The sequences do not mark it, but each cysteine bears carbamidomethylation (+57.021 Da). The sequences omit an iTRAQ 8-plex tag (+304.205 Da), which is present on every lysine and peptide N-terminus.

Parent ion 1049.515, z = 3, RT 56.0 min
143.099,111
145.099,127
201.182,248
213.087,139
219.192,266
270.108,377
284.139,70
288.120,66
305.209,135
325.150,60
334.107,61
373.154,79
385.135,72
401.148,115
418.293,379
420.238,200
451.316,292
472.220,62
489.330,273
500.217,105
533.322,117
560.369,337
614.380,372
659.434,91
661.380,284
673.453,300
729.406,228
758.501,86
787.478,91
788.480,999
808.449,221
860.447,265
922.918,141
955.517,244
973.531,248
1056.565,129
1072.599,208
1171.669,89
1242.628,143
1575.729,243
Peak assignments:
* 451.316 = y1 +K
* 614.380 = y2 +Y
* 729.406 = y3 +D
* 860.447 = y4 +M
* 973.531 = y5 +L
* 1072.599 = y6 +V
* 1171.669 = y7 +V
* 420.238 = b1 +D
* 533.322 = b2 +L
* 661.380 = b3 +Q
* 808.449 = b4 +F
* 955.517 = b5 +F
* 1056.565 = b6 +T
* 1242.628 = b8 +GE
* 1575.729 = b11 +SMD
* 213.087 = internal-DP
* 270.108 = internal-PDG
* 288.120 = internal-TGE
* 334.107 = internal-SMD
* 385.135 = internal-DPDG
* 401.148 = internal-PDGM
* 500.217 = internal-PDGMV
* 305.209 = intact tag
Best candidate: DLQFFTGESMDPDGMVVLMDYK (very high)
Molecular formula: C126[13C]14H216N30[15N]2O43S3; Bonds covered: 15 of 21

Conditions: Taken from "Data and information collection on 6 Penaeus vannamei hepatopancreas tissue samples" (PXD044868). This sample is of Penaeus vannamei origin. Sample details: material: hepatopancreas; treatment: white spot syndrome virus infection; time: 12 h post infection. Proteins were digested with trypsin. The instrument was Q Exactive HF.